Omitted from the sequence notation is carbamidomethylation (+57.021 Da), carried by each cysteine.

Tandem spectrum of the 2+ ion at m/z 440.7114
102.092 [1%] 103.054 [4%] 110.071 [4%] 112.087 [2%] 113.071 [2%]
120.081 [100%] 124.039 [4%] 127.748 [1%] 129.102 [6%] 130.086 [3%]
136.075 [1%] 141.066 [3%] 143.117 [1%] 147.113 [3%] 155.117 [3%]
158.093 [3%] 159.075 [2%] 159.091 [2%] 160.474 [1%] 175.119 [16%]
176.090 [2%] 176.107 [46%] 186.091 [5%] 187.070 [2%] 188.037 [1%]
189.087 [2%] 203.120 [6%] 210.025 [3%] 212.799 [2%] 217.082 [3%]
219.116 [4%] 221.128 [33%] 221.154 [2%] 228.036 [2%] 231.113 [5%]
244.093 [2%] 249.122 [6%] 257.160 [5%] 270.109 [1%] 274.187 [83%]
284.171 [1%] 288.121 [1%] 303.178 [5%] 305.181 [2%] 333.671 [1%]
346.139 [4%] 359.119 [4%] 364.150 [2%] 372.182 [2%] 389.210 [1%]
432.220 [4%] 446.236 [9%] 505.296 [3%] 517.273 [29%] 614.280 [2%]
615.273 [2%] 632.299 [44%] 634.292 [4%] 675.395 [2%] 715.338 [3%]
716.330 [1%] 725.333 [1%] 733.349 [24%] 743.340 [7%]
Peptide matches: {"FTDAGDVR": 0.99}
Chemical formula: C37H57N11O14 | Monoisotopic mass: 879.4086 Da | Error: -0.5 ppm | Intensity explained: 73% | Backbone bonds with an ion: 7 of 7 | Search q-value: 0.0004 | Neutral mass: 879.408 Da
Annotation:
imm. R-17	112.087
imm. F	120.081
y1-17	158.093
internal DA-28	159.075
y1	175.119
internal DA	187.070
internal TD-28	189.087
internal TD	217.082
a2	221.128
b2-18	231.113
internal DAG	244.093
b2	249.122
y2-17	257.160
internal TDA-18	270.109
y2	274.187
internal TDA	288.121
b3-18	346.139
internal DAGD	359.119
b3	364.150
y3	389.210
y4	446.236
y5	517.273
y6-17	615.273
y6	632.299
y7-18	715.338
y7	733.349

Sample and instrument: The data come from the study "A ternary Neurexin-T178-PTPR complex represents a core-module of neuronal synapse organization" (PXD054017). Species listed for the study: Mus musculus and Rattus norvegicus. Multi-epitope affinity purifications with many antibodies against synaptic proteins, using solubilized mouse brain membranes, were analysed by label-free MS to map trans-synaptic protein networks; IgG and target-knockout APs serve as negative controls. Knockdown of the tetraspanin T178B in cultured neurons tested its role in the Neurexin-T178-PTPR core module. Digestion of the proteins employed trypsin.